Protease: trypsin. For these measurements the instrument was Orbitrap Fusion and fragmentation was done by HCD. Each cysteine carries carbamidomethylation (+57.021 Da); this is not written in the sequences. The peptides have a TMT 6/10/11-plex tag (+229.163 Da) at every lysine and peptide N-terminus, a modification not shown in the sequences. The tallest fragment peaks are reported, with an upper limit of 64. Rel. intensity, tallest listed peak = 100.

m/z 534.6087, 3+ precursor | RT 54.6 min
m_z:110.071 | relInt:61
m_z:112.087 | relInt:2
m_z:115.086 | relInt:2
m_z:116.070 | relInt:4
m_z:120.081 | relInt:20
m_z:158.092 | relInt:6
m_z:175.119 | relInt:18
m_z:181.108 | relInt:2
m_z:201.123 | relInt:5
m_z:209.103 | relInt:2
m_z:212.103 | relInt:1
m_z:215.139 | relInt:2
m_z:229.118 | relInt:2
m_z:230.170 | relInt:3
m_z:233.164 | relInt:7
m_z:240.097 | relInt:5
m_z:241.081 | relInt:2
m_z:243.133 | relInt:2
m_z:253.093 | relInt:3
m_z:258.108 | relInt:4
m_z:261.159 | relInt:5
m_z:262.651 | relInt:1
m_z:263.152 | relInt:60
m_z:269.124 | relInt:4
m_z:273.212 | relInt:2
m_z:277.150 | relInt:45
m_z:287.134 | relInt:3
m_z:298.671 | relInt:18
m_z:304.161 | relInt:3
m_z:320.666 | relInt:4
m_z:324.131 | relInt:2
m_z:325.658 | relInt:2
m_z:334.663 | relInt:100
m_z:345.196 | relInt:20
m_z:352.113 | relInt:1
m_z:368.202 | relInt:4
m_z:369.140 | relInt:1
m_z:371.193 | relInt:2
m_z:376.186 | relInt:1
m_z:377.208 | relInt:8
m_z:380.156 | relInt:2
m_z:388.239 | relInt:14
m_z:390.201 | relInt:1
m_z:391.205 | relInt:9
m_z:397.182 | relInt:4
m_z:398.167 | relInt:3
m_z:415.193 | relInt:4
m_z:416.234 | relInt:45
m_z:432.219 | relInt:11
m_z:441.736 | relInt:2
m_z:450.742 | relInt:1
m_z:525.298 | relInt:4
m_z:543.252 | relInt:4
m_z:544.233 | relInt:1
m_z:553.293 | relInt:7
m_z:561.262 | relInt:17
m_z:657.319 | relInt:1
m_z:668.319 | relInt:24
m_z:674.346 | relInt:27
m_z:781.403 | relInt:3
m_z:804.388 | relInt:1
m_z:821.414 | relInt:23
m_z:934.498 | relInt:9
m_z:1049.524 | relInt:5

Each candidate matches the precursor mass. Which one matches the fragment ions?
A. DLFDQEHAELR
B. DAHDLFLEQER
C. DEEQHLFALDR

DAHDLFLEQER, listed as B.

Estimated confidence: 99%
Fragment matches: 175.119 y(1); 304.161 y(2); 432.219 y(3); 561.262 y(4); 674.346 y(5); 821.414 y(6); 934.498 y(7); 1049.524 y(8); 345.196 b(1); 416.234 b(2); 553.293 b(3); 277.150 b(3)²⁺; 668.319 b(4); 334.663 b(4)²⁺; 781.403 b(5); 391.205 b(5)²⁺; 158.092 y(1)-NH3; 287.134 y(2)-NH3; 415.193 y(3)-NH3; 543.252 y(4)-H2O; 544.233 y(4)-NH3; 657.319 y(5)-NH3; 804.388 y(6)-NH3; 325.658 b(4)-H2O²⁺; 388.239 a(2); 525.298 a(3); 181.108 internal AH-CO; 201.123 internal DL-CO; 209.103 internal AH; 215.139 internal LE-CO; 229.118 internal DL; 233.164 internal LF-CO; 240.097 internal EQ-H2O; 243.133 internal LE; 253.093 internal HD; 258.108 internal EQ; 261.159 internal LF; 324.131 internal AHD; 371.193 internal LEQ; 376.186 internal DLF; 390.201 internal FLE; 110.071 imm. H; 112.087 imm. R-NH3; 120.081 imm. F; 230.170 intact tag